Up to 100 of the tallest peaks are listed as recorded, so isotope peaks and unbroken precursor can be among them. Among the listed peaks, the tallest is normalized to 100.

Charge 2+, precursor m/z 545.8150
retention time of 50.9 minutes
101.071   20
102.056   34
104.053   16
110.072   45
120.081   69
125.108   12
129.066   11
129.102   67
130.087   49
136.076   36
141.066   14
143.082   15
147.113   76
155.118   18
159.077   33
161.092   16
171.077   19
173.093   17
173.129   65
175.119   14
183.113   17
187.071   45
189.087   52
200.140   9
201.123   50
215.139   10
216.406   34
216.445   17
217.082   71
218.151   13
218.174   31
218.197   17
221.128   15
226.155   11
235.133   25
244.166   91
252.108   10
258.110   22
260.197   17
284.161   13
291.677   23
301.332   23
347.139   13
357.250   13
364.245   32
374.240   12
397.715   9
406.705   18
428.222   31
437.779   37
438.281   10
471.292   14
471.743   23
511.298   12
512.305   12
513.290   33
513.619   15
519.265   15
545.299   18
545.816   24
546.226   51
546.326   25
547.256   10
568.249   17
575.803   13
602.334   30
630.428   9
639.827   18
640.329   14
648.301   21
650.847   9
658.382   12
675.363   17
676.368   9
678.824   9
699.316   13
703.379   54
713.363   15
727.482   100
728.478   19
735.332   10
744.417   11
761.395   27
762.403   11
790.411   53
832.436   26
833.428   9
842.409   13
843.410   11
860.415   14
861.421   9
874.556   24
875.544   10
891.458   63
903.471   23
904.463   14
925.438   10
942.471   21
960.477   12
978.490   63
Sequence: SEFPIRTLK
Conf.: near certain
Modified residues: none
Calculated mass: 1089.6182 Da
Backbone bonds with an ion: 5 of 8
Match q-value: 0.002
Protein's organism: Mus musculus
Stretches of unproven order: S1-E2, I5-T7
What each peak is:
y6	727.482
y1	147.113
b2	217.082
immonium F	120.081
y1-H2O	129.102
a2	189.087
y1-NH3	130.087
y7 2+	437.779
immonium E	102.056
y6 2+	364.245
parent 2+	545.816
y7	874.556
y2	260.197
b6-NH3	713.363
y7 2+ isotope	438.281
y5	630.428
Likely interfering peptide: GEAACQELLR (2+, m/z 545.27): y1 175.119, b2 187.071, b3 258.110, y6 761.395, y7 832.436, y8 903.471

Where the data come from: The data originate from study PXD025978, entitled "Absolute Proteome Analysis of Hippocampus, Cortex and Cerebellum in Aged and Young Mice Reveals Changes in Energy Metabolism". Sample: Mus musculus. Sample details: strain: C57BL/10J; extract: SDS lysate, MED FASP LysC and trypsin digest. Digestion was done with trypsin. Fragmentation: HCD; instrument: Q Exactive HF.